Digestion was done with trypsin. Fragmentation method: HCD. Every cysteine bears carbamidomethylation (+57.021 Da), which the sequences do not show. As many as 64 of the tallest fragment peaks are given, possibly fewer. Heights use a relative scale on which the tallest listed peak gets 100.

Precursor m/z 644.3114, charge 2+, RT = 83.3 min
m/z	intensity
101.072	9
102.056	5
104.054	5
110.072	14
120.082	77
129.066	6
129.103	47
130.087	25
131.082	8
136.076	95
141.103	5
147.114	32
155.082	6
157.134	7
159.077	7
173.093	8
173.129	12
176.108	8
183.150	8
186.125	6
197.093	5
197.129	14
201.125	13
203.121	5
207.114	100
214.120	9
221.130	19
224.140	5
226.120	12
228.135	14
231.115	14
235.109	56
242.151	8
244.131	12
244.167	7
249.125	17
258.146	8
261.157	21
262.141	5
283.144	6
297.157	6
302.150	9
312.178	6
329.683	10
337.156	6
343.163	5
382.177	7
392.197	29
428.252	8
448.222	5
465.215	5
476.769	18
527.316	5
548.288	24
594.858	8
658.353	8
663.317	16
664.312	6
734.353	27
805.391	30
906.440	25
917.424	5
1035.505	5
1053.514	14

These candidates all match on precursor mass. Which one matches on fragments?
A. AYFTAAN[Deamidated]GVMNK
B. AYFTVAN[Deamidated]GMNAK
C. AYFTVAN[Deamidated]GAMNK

Answer A: AYFTAAN[Deamidated]GVMNK.

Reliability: 99%
Peak annotations: 104.054 imm M, 120.082 imm F, 129.103 y1-H2O, 130.087 y1-NH3, 136.076 imm Y, 147.114 y1, 155.082 int(TA-H2O), 173.093 int(TA), 207.114 a2, 221.130 int(FT-CO), 231.115 int(FT-H2O), 235.109 b2, 244.131 y2-NH3, 249.125 int(FT), 261.157 y2, 343.163 int(AN[Deamidated]GV), 382.177 b3, 392.197 y3, 465.215 b4-H2O, 548.288 y5, 663.317 y6, 734.353 y7, 805.391 y8, 906.440 y9, 1035.505 y10-H2O, 1053.514 y10